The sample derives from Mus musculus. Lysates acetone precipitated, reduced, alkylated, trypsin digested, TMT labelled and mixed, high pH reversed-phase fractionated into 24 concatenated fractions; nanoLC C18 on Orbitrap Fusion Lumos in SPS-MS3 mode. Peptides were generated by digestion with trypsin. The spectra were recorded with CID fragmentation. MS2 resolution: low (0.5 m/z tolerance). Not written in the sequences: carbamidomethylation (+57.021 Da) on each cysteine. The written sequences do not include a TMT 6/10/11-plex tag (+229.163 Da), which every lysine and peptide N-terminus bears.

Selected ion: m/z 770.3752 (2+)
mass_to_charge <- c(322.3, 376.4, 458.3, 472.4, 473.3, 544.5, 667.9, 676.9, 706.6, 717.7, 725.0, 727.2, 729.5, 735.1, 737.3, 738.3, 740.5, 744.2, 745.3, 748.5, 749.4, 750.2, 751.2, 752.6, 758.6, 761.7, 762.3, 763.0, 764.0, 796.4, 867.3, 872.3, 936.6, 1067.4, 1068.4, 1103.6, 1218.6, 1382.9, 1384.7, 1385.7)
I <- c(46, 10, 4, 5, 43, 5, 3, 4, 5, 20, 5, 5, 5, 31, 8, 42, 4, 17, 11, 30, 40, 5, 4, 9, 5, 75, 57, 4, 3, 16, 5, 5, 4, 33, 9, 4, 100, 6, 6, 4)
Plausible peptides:
  QDSLAQCADFR	0.99
Mods: only the fixed ones
Molecular formula: C61[13C]4H103N18[15N]O22S
Calculated mass: 1538.7350 Da
Share of listed intensity explained: 55%
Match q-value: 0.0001
Protein match: Protein HIRA (Hira, Q61666)
Protein's organism: Mus musculus
Measured neutral mass: 1538.736 Da
Ions assigned:
1218.6	b9
761.7	prec-H2O²⁺
762.3	prec-NH3²⁺
322.3	y2
473.3	b2
1067.4	y9
796.4	y6
1068.4	y9 13C
867.3	y7
1103.6	b8